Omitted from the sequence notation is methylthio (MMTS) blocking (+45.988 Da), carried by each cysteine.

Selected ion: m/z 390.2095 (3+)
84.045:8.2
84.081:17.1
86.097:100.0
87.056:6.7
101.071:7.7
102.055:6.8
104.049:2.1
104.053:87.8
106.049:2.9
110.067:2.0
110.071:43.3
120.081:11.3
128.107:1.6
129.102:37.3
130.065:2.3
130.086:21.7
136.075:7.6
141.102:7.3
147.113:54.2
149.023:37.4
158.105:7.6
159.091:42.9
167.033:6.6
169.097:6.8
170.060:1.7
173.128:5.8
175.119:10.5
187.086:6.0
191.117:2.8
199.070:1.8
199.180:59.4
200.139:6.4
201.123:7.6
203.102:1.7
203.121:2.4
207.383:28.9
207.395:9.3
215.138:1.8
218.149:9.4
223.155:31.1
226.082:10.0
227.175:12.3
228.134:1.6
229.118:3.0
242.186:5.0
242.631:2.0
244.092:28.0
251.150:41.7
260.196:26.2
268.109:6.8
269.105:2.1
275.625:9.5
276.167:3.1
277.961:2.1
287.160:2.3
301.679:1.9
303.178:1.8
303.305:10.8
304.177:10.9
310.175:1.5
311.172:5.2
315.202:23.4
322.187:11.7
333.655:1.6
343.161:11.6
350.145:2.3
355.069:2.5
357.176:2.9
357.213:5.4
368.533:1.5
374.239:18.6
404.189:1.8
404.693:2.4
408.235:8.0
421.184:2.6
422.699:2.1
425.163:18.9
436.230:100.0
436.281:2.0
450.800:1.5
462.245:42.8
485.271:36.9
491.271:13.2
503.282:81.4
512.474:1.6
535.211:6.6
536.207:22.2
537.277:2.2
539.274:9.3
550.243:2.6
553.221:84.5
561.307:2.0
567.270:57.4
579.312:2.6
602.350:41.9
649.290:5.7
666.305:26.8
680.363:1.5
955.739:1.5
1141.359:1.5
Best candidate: HIANMVENLK (prob. 99%)
Molecular formula: C50H85N15O15S
Mass error: -0.3 ppm
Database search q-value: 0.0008
Source protein: E3 ubiquitin-protein ligase TRIM21 (Trim21, Q62191)
Species: Mus musculus
Measured neutral mass: 1167.607 Da
Order not fixed by the main ion series: H1-I2
Annotated peaks: 84.045: imm. E-H2O; 84.081: imm. K-NH3; 86.097: imm. L/I; 87.056: imm. N; 102.055: imm. E; 104.053: imm. M; 110.071: imm. H; 129.102: y1-H2O; 130.086: y1-NH3; 147.113: y1; 200.139: internal-NL-CO; 201.123: internal-VE-CO; 223.155: a2; 226.082: internal-EN-H2O; 228.134: internal-NL; 229.118: internal-VE; 242.186: y2-H2O; 244.092: internal-EN; 251.150: b2; 260.196: y2; 275.625: b5-NH3^2+; 301.679: y5^2+; 304.177: b3-H2O; 322.187: b3; 343.161: internal-VEN; 357.176: internal-ENL; 357.213: y3-NH3; 374.239: y3; 408.235: a4; 436.230: b4; 485.271: y4-H2O; 503.282: y4; 539.274: a5; 550.243: b5-NH3; 567.270: b5; 602.350: y5

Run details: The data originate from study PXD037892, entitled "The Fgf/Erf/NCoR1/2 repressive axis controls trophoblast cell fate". Material from Mus musculus was analysed. Conditions of this sample: strain: TSGFP trophoblast stem cell line; material: trophoblast stem cells; genotype: Tbl1x-3xFlag overexpression; treatment: PD0325901; dose: 3 µM; extract: anti-FLAG co-immunoprecipitation of nuclear extract, on-bead digest; method: Q Exactive HF. The protein sample was treated with trypsin for digestion. Fragmentation | HCD.